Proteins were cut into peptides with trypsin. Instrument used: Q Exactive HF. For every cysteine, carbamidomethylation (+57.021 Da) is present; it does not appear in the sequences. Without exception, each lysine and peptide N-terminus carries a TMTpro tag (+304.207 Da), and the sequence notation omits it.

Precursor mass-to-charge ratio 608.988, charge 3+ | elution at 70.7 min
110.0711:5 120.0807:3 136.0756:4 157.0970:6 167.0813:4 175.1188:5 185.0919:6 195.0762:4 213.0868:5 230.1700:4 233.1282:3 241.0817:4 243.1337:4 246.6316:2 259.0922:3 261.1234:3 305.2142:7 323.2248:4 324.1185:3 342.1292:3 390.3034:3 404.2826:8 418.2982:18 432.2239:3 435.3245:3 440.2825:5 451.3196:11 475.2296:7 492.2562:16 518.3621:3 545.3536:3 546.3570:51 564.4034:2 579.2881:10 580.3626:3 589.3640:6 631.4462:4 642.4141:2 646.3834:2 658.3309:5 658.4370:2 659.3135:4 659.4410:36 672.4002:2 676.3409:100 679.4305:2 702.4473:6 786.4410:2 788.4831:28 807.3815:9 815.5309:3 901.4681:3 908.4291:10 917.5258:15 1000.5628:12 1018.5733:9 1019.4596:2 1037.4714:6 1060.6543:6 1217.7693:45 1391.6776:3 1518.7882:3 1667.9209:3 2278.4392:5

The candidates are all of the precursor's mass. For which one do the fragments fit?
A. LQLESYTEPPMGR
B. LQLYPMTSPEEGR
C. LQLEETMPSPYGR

C

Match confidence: 99%
Matched peaks:
| m/z | ion |
|---|---|
| 175.1188 | y_1 |
| 492.2562 | y_4 |
| 246.6316 | y_4^2 |
| 579.2881 | y_5 |
| 676.3409 | y_6 |
| 807.3815 | y_7 |
| 908.4291 | y_8 |
| 1037.4714 | y_9 |
| 418.2982 | b_1 |
| 546.3570 | b_2 |
| 659.4410 | b_3 |
| 788.4831 | b_4 |
| 917.5258 | b_5 |
| 1018.5733 | b_6 |
| 475.2296 | y_4-NH3 |
| 658.3309 | y_6-H2O |
| 659.3135 | y_6-NH3 |
| 1019.4596 | y_9-H2O |
| 642.4141 | b_3-NH3 |
| 1000.5628 | b_6-H2O |
| 390.3034 | a_1 |
| 518.3621 | a_2 |
| 631.4462 | a_3 |
| 157.0970 | int(PS-CO) |
| 167.0813 | int(PS-H2O) |
| 185.0919 | int(PS) |
| 233.1282 | int(PY-CO) |
| 241.0817 | int(EE-H2O) |
| 243.1337 | int(LE) |
| 259.0922 | int(EE) |
| 261.1234 | int(PY) |
| 136.0756 | imm(Y) |
| 305.2142 | whole tag |